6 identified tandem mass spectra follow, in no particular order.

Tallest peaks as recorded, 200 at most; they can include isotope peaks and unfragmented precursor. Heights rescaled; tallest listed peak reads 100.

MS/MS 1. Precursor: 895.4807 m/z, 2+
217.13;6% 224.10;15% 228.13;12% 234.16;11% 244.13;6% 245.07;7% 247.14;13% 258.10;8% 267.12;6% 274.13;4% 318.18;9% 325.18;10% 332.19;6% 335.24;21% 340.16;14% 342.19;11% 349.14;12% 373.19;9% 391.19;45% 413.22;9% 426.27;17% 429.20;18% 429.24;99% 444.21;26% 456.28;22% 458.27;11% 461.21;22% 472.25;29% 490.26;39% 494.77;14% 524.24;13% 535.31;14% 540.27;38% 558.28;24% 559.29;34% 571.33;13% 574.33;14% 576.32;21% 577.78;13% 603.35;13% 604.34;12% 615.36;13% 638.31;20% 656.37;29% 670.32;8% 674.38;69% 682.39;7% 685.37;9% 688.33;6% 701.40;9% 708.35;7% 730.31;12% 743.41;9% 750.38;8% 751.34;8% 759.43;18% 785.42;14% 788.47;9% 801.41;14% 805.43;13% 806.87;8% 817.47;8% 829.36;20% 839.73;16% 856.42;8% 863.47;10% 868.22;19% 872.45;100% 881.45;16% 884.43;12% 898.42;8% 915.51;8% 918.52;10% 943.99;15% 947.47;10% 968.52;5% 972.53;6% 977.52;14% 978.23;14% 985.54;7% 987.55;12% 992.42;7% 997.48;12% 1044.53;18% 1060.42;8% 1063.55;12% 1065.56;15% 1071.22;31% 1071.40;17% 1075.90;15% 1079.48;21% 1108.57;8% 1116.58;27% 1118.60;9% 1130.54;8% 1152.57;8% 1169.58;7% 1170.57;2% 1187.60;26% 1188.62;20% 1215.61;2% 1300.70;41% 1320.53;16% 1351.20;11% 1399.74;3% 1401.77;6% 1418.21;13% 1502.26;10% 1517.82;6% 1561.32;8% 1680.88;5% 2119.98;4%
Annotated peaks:
| m/z | ion |
|---|---|
| 429.24 | y4+ |
| 558.28 | y5+ +E |
| 785.42 | y7+ +QV |
| 872.45 | y8+ +S |
| 985.54 | y9+ +L |
| 1116.58 | y10+ +M |
| 1187.60 | y11+ +A |
| 1300.70 | y12+ +L |
| 1399.74 | y13+ +V |
| 244.13 | b3+ +TAA |
| 391.19 | b4+ +F |
| 490.26 | b5+ +V |
| 603.35 | b6+ +L |
| 674.38 | b7+ +A |
| 805.43 | b8+ +M |
| 918.52 | b9+ +L |
| 540.27 | y5-H2O+ |
| 968.52 | y9-NH3+ |
| 1169.58 | y11-H2O+ |
| 373.19 | b4-H2O+ |
| 472.25 | b5-H2O+ |
| 656.37 | b7-H2O+ |
| 987.55 | b10-H2O+ |
| 444.21 | internal SQVE |
Putative peptide: TAAFVLAMLSQVEPANK (confidence 0.99)
Molecular formula: C80H132N20O24S | Matched intensity: 39% | Bond coverage: 10 of 16 | Protein match: ATP-dependent RNA helicase DDX19B (DDX19B, Q9UMR2) | Neutral mass: 1788.947 Da | Residues whose order the peaks leave open: T1-A3, Q11-V12, P14-K17

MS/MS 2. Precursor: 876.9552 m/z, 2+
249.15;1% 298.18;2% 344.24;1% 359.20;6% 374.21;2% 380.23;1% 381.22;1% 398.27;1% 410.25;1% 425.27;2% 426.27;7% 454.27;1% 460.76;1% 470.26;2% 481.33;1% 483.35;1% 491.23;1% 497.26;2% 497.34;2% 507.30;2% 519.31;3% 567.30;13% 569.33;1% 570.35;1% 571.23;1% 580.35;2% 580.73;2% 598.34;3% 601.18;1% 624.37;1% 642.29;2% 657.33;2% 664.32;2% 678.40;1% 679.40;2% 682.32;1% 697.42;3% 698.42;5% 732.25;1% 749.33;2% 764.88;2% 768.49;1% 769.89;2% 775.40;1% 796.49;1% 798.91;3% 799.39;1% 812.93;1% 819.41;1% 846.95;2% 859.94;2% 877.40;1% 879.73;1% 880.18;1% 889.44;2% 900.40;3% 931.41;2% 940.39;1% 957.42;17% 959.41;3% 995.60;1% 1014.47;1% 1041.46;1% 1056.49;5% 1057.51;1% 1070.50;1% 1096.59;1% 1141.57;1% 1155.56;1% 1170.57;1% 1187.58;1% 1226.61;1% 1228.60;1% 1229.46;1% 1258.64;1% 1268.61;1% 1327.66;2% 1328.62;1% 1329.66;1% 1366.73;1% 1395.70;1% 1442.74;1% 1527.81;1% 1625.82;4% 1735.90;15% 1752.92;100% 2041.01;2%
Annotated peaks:
| m/z | ion |
|---|---|
| 359.20 | y3+ +PSR |
| 567.30 | y5+ +AH |
| 682.32 | y6+ +D |
| 900.40 | y8+ +SM |
| 957.42 | y9+ +G |
| 1056.49 | y10+ +V |
| 1155.56 | y11+ +V |
| 1226.61 | y12+ +A |
| 664.32 | y13++ +T |
| 426.27 | b4+ |
| 697.42 | b7+ +TAV |
| 796.49 | b8+ +V |
| 940.39 | y9-NH3+ |
| 580.35 | b6-H2O+ |
| 1752.92 | prec+ |
| 298.18 | internal PSI |
| 569.33 | internal PSITAV |
Putative peptide: KPSITAVVGSMDAHPSR (confidence 0.90)
Molecular formula: C74H125N23O24S | Matched intensity: 59% | Bond coverage: 9 of 16 | Protein match: Protein argonaute-1 (AGO1, Q9UL18) | Neutral mass: 1751.896 Da | Residues whose order the peaks leave open: K1-I4, S10-M11, A13-H14, P15-R17

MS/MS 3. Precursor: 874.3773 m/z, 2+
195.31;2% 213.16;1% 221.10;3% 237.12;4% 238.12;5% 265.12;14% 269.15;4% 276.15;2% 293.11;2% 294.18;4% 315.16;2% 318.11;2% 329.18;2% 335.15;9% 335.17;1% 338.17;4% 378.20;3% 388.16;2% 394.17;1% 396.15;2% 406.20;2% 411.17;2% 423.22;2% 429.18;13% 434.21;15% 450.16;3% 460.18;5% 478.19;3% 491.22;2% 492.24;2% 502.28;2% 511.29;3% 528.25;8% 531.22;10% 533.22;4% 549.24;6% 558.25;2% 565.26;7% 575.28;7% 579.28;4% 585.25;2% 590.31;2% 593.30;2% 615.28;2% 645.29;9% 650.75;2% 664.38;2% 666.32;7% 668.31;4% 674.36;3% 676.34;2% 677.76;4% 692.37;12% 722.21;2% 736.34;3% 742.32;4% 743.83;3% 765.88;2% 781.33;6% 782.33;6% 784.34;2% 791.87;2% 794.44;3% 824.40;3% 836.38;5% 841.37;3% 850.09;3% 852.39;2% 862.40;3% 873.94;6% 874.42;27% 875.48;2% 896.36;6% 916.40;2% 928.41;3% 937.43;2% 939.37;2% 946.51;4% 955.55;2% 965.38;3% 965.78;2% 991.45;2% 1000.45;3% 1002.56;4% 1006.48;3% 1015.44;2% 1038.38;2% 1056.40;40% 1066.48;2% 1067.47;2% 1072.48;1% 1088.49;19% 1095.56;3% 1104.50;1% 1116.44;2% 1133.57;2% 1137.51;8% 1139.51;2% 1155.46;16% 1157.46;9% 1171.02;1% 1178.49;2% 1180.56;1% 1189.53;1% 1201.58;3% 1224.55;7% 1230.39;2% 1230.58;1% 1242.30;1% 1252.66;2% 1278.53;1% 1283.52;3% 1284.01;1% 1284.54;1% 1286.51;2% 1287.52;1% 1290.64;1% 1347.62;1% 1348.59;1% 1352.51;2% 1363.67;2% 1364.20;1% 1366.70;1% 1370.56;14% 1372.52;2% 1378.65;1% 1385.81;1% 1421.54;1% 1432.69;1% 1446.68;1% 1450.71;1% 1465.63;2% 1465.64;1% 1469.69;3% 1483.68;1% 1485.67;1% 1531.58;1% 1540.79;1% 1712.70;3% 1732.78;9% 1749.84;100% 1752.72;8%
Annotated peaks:
| m/z | ion |
|---|---|
| 335.15 | y2+ +C[Carbamidomethyl]R |
| 434.21 | y3+ +V |
| 565.26 | y4+ +M |
| 666.32 | y5+ +T |
| 781.33 | y6+ +D |
| 896.36 | y7+ +D |
| 1056.40 | y8+ +C[Carbamidomethyl] |
| 1155.46 | y9+ +V |
| 1283.52 | y10+ +Q |
| 1370.56 | y11+ +S |
| 742.32 | y12++ +I |
| 265.12 | b2+ +TY |
| 378.20 | b3+ +I |
| 593.30 | b5+ +SQ |
| 692.37 | b6+ +V |
| 852.39 | b7+ +C[Carbamidomethyl] |
| 1038.38 | y8-H2O+ |
| 1465.63 | y12-H2O+ |
| 575.28 | b5-H2O+ |
| 674.36 | b6-H2O+ |
| 237.12 | a2+ |
| 824.40 | a7+ |
| 388.16 | internal QVC[Carbamidomethyl] |
Putative peptide: TYISQVC[Carbamidomethyl]DDTMVC[Carbamidomethyl]R (confidence 0.99)
Molecular formula: C70H114N20O26S3 | Matched intensity: 28% | Bond coverage: 11 of 13 | Protein match: Armadillo repeat-containing X-linked protein 1 (ARMCX1, Q9P291) | Neutral mass: 1746.740 Da | Residues whose order the peaks leave open: T1-Y2, C13-R14

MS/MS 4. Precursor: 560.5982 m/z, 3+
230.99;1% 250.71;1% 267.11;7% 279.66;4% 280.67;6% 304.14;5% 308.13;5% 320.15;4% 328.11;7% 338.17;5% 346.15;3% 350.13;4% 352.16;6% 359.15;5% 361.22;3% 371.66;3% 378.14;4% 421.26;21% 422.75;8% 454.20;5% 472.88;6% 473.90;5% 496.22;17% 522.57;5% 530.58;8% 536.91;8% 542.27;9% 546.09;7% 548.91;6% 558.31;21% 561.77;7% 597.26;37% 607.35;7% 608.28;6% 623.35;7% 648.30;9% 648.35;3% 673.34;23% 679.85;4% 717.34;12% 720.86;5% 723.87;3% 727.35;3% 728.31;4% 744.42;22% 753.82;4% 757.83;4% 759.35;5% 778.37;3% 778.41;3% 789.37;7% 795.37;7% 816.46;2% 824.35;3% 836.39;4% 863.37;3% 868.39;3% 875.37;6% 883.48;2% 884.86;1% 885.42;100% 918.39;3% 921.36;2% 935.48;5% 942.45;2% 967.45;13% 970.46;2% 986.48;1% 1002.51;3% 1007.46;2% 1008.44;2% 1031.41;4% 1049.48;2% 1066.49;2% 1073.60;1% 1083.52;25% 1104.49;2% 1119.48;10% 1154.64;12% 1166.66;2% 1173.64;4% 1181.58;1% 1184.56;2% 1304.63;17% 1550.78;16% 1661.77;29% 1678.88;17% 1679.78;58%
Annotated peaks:
| m/z | ion |
|---|---|
| 421.26 | y3+ +VFR |
| 558.31 | y4+ +H |
| 279.66 | y4++ |
| 673.34 | y5+ +D |
| 885.42 | y7+ +PD |
| 986.48 | y8+ +T |
| 1083.52 | y9+ +P |
| 542.27 | y9++ |
| 1184.56 | y10+ +T |
| 359.15 | b3+ +TQE |
| 496.22 | b4+ +H |
| 597.26 | b5+ +T |
| 795.37 | b7+ +PT |
| 1007.46 | b9+ +PD |
| 868.39 | y7-NH3+ |
| 1066.49 | y9-NH3+ |
| 717.34 | y12-NH3++ |
| 1679.78 | prec+ |
| 352.16 | internal DHV |
Putative peptide: TQEHTPTPDDHVFR (confidence 0.99)
Molecular formula: C72H106N22O25 | Matched intensity: 47% | Bond coverage: 8 of 13 | Protein match: Inactive carboxypeptidase-like protein X2 (CPXM2, Q8N436) | Neutral mass: 1678.773 Da | Residues whose order the peaks leave open: T1-E3, P8-D9, V12-R14

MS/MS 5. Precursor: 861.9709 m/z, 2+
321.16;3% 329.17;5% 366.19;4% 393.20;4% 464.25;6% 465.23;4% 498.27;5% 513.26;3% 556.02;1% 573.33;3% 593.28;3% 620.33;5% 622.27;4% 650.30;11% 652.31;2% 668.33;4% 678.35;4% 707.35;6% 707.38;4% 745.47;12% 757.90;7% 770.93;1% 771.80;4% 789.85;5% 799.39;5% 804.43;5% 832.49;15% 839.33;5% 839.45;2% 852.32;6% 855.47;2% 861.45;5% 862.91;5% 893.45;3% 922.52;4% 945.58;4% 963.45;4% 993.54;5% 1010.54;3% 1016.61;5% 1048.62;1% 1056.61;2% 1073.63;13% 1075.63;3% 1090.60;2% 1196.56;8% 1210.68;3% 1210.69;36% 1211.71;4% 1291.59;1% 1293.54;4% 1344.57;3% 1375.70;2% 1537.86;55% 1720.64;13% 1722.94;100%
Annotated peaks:
| m/z | ion |
|---|---|
| 745.47 | y7+ |
| 832.49 | y8+ +S |
| 945.58 | y9+ +L |
| 1016.61 | y10+ +A |
| 1073.63 | y11+ +G |
| 1210.69 | y12+ +H |
| 1537.86 | y15+ +PMV |
| 650.30 | b6+ |
| 707.35 | b7+ +G |
| 1056.61 | y11-NH3+ |
| 1722.94 | prec+ |
| 465.23 | internal PMVH |
| 1211.71 | y12+ isotope |
Putative peptide: GQPMVHGALSLALSSVR (confidence 0.90)
Molecular formula: C74H127N23O22S | Matched intensity: 61% | Bond coverage: 7 of 16 | Protein match: Tyrosine-protein phosphatase non-receptor type 23 (PTPN23, Q9H3S7) | Neutral mass: 1721.927 Da | Residues whose order the peaks leave open: G1-Q2, P3-V5, L11-R17

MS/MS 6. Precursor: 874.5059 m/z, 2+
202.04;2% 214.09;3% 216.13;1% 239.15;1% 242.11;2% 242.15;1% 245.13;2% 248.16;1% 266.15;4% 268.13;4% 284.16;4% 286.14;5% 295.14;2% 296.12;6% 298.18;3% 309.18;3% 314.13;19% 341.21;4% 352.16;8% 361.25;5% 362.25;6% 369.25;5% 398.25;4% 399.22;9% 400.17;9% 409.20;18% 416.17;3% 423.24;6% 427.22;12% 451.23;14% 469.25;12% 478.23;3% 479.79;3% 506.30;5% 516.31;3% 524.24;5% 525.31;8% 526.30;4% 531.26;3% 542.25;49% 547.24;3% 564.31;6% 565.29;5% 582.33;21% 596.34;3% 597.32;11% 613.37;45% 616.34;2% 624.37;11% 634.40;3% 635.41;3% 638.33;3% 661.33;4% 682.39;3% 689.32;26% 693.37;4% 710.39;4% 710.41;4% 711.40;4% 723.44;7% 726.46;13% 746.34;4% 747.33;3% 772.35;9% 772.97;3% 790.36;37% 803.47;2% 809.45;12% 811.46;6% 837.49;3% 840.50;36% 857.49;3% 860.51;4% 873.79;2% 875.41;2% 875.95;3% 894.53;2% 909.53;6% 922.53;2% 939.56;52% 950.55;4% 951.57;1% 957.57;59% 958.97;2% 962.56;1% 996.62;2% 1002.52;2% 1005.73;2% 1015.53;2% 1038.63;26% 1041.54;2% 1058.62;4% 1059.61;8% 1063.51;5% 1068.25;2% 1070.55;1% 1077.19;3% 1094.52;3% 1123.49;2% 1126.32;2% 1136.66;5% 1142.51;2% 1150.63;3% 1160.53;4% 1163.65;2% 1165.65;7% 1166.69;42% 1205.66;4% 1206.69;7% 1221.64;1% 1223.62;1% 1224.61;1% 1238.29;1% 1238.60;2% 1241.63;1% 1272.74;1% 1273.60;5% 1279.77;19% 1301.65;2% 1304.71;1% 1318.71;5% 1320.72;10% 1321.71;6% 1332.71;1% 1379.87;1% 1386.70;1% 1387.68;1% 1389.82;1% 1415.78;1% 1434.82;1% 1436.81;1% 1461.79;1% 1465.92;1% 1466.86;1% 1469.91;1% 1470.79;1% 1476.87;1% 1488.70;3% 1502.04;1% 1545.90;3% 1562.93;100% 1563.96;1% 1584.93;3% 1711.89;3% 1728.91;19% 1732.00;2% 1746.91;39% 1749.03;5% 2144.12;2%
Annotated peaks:
| m/z | ion |
|---|---|
| 516.31 | y4+ |
| 613.37 | y5+ +P |
| 726.46 | y6+ +L |
| 840.50 | y7+ +N |
| 939.56 | y8+ +V |
| 1038.63 | y9+ +V |
| 1166.69 | y10+ +Q |
| 1279.77 | y11+ +L |
| 1562.93 | y14+ +PSV |
| 469.25 | b5+ |
| 582.33 | b6+ +L |
| 710.39 | b7+ +Q |
| 809.45 | b8+ +V |
| 596.34 | y5-NH3+ |
| 922.53 | y8-NH3+ |
| 1545.90 | y14-NH3+ |
| 772.97 | y14-H2O++ |
| 837.49 | y15-NH3++ |
| 352.16 | b4-H2O+ |
| 451.23 | b5-H2O+ |
| 564.31 | b6-H2O+ |
| 682.39 | a7+ |
| 525.31 | internal PSVLQ |
| 624.37 | internal PSVLQV |
Putative peptide: GQPSVLQVVNLPIVER (confidence 0.90)
Molecular formula: C78H134N22O23 | Matched intensity: 41% | Bond coverage: 9 of 15 | Neutral mass: 1746.997 Da | Residues whose order the peaks leave open: G1-Q2, P3-V5, I13-R16

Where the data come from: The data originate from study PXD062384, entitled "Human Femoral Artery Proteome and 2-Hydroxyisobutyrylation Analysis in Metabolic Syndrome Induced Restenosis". Sample organism: Homo sapiens. Protein digestion was performed with trypsin. Spectra from timsTOF Pro. Processing: isotope clusters collapsed and converted to charge 1; other peaks left as measured.